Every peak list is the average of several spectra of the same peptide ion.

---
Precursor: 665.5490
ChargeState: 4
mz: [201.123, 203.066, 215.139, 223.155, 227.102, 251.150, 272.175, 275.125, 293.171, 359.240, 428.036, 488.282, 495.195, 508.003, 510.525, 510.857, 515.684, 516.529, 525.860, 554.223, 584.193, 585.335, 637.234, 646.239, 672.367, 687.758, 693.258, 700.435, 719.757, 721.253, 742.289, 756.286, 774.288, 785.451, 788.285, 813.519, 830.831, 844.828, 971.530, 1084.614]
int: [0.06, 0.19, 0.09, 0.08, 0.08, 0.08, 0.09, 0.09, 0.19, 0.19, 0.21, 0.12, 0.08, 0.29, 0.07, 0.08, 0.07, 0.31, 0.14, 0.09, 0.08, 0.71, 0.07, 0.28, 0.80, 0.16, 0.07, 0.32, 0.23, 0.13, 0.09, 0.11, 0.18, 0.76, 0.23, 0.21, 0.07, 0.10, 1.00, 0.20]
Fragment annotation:
* 971.530 = y(8)+
* 672.367 = y(6)+
* 785.451 = y(7)+
* 585.335 = y(5)+
* 646.239 = b(11)++
* 719.757 = b(12)++
* 788.285 = b(13)++
* 1084.614 = y(9)+
* 203.066 = b(2)+
* 359.240 = y(3)+
* 293.171 = y(5)++
* 525.860 = b(13)+++
* 721.253 = b(6)+
* 488.282 = y(4)+
* 844.828 = b(14)++
* 275.125 = int(HH)
* 251.150 = int(HL)
* 584.193 = b(5)+
* 227.102 = int(PE)
* 223.155 = int(HL-CO)
* 515.684 = b(9)++
* 637.234 = b(11)-H2O++
* 693.258 = a(6)+
* 201.123 = int(LS)
Call: SDEDHHHGDFNM(ox)HLWLSPEIAR 0.99
Modified residues: oxidation on M12
Chemical formula: C115H163N35O37S
Calculated monoisotopic mass: 2658.1670 Da
Bonds covered: 13 of 21
Residues the ladder does not order: S1-D2, E3-H5, H7-D9, F10-N11, I20-R22

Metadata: Material from Escherichia coli was analysed. The spectra were recorded with HCD fragmentation.